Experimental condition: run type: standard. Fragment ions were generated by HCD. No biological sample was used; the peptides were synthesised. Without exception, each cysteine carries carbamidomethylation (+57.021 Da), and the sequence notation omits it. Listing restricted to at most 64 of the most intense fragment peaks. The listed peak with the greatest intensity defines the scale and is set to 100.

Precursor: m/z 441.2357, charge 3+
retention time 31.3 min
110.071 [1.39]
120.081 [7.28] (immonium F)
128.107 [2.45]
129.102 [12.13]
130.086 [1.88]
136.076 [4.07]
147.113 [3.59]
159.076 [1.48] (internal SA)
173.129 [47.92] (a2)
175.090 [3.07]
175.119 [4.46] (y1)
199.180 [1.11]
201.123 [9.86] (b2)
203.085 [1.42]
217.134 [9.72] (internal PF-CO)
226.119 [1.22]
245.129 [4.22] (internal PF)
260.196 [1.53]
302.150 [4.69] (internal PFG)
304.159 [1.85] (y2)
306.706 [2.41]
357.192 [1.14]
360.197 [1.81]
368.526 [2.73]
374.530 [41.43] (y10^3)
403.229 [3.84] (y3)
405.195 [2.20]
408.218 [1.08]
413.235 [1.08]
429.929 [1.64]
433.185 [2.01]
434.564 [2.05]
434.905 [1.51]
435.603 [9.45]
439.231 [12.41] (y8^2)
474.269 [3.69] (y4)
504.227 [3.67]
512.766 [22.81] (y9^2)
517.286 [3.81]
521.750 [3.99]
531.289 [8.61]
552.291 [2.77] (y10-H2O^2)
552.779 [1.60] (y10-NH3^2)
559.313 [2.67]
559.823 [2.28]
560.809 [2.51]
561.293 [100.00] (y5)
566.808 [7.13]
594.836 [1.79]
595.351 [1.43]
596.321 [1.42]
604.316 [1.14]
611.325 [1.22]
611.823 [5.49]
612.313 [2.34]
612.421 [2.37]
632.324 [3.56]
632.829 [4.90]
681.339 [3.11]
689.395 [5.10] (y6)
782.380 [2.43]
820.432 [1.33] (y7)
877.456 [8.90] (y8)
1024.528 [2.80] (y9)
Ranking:
1) SIPFGMKSAVER	high
Elemental formula: C58H96N16O17S
Bonds covered: 10 of 11
Measured neutral mass: 1320.685 Da
Order taken from the database: S1-I2